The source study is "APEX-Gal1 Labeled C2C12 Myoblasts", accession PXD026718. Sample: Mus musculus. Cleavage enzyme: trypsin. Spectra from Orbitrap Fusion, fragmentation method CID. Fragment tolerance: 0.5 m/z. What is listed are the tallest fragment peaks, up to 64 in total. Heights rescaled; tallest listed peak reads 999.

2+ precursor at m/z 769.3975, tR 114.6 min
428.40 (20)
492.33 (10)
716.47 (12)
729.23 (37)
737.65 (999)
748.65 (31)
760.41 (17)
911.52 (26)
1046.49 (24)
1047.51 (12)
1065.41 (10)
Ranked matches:
  (+229.16)-M(+15.99)DSNELAFIPR: 60%
Observed mass: 1536.780 Da
Assignments: 1046.49 (y9), 1047.51 (y9 isotope), 492.33 (b2)